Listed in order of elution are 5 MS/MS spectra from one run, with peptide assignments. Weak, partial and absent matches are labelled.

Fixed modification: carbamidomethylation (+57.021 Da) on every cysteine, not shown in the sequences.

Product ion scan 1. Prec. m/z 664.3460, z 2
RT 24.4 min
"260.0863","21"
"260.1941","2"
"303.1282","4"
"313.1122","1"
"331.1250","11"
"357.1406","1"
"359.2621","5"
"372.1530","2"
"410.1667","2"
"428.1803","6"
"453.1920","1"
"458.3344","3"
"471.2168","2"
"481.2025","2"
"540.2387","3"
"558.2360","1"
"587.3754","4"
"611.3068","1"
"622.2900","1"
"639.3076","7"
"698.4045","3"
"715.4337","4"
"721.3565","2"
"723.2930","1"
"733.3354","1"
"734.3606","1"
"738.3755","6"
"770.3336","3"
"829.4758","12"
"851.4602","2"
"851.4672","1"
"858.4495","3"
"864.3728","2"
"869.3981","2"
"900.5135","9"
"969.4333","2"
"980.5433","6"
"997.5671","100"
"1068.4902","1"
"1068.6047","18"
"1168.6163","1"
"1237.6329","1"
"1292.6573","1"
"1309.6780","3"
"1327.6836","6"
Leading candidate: SGDAPANQEVVLK, secure
Elemental formula: C56H94N16O21 | Error: -0.4 ppm | Protein match: 5-methylcytosine-specific restriction enzyme MRR (CCNA_00658, A0A0H3C4A5)
Interpreted peaks:
- b3, 260.0863
- y2, 260.1941
- a4, 303.1282
- b4-H2O, 313.1122
- b4, 331.1250
- y3, 359.2621
- int(NQE), 372.1530
- b5-H2O, 410.1667
- b5, 428.1803
- y4, 458.3344
- int(NQEV), 471.2168
- b6-H2O, 481.2025
- int(PANQE), 540.2387
- y5, 587.3754
- int(PANQEV), 639.3076
- y6-NH3, 698.4045
- y6, 715.4337
- b8-H2O, 723.2930
- y7, 829.4758
- y8, 900.5135
- b10, 969.4333
- y9-NH3, 980.5433
- y9, 997.5671
- b11, 1068.4902
- y10, 1068.6047
- precursor, 1327.6836

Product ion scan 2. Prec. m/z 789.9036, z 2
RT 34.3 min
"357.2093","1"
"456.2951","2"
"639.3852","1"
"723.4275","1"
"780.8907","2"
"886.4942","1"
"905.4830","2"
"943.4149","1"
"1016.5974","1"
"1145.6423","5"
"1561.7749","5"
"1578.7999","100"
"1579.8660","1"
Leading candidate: NGFDELYGARPLAR, uncertain
Interpreted peaks:
- y4, 456.2951
- y7-NH3, 723.4275
- precursor-H2O²⁺, 780.8907
- y8-NH3, 886.4942
- y9, 1016.5974
- y10, 1145.6423
- precursor, 1578.7999

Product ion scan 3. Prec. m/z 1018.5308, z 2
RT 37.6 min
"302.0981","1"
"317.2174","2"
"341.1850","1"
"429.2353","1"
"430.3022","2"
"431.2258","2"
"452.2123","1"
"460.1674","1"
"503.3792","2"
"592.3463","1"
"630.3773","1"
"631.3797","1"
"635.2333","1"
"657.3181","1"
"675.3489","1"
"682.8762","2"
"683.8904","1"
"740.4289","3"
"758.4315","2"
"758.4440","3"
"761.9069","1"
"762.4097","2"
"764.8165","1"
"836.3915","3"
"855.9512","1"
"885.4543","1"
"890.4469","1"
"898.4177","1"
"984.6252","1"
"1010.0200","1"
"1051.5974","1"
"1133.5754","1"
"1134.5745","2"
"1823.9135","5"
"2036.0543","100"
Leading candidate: LVDADSAYDTVKQAELGLK, probable
Elemental formula: C89H146N22O32 | Error: -0.1 ppm | Protein match: TonB-dependent receptor (CCNA_03248, A0A0H3CB68)
Interpreted peaks:
- y3, 317.2174
- y4, 430.3022
- y11-H2O²⁺, 592.3463
- y6, 630.3773
- y12²⁺, 682.8762
- y7-H2O, 740.4289
- y7, 758.4440
- y14²⁺, 761.9069
- precursor-NH3²⁺, 1010.0200
- y17, 1823.9135
- precursor, 2036.0543

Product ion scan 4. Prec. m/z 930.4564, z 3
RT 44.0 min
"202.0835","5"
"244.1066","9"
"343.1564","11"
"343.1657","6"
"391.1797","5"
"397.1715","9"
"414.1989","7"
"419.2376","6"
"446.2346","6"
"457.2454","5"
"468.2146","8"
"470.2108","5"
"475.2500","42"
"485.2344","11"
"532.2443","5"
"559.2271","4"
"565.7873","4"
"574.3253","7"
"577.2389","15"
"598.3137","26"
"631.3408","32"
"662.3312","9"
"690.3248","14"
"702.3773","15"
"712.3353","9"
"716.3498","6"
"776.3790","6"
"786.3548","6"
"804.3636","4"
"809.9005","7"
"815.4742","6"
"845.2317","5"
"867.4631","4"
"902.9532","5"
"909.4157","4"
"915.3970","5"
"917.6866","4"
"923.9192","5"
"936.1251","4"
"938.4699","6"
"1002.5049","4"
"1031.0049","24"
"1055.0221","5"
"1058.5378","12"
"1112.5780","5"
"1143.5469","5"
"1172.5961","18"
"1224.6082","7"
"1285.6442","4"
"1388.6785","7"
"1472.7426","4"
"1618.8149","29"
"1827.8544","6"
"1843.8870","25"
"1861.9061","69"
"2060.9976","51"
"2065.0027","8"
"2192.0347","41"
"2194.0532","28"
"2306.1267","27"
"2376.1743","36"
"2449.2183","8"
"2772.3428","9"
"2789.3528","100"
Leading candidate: DNLAALMGEAGCAHGPIMLAHALEQAK, probable
Elemental formula: C118H193N35O37S3 | Error: +0.5 ppm | Protein match: 3-hydroxy-3-methylglutaryl CoA synthase (CCNA_01498, A0A0H3C882)
Interpreted peaks:
- a2, 202.0835
- b3, 343.1657
- b4-NH3, 397.1715
- b4, 414.1989
- y4-H2O, 457.2454
- b5-NH3, 468.2146
- y4, 475.2500
- b5, 485.2344
- b6, 598.3137
- b7-NH3, 712.3353
- y8, 867.4631
- y19²⁺, 1002.5049
- y20²⁺, 1031.0049
- y20, 2060.9976
- y21, 2192.0347
- y23, 2376.1743
- precursor, 2789.3528

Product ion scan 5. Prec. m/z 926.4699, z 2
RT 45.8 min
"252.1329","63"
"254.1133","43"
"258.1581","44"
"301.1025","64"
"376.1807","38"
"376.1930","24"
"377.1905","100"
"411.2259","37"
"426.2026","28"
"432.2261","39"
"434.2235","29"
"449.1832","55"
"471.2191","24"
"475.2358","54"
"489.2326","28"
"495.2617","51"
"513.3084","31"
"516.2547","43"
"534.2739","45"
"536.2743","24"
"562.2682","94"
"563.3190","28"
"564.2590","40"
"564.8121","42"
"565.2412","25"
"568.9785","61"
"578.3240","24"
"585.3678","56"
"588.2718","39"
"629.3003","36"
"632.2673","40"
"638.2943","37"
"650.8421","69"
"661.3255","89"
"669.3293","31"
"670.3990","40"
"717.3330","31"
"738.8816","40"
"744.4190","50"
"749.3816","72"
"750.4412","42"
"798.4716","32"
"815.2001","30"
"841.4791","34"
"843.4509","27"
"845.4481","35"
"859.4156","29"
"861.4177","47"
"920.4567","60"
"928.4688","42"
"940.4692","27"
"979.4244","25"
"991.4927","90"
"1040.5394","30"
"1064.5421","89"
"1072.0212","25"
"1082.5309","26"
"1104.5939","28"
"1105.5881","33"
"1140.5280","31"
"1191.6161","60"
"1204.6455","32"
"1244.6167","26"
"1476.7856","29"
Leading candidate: DLFWVSLADDTETVLK, probable
Elemental formula: C85H130N18O28 | Error: -2.7 ppm | Protein match: Magnesium and cobalt efflux protein corC-like protein (CCNA_00369, A0A0H3C5Q3)
Interpreted peaks:
- b3, 376.1807
- a4, 534.2739
- b4, 562.2682
- b5, 661.3255
- y13²⁺, 738.8816
- b7-H2O, 843.4509
- y8, 920.4567
- y9, 991.4927
- y10, 1104.5939
- y10+i, 1105.5881
- y11, 1191.6161
- y13, 1476.7856

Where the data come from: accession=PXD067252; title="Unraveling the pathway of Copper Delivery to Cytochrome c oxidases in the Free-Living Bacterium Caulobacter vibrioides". The sample comes from Caulobacter vibrioides NA1000. Sample details: strain: NA1000; material: whole cells. The sample was digested using trypsin. What were the spectra measured on? timsTOF Pro.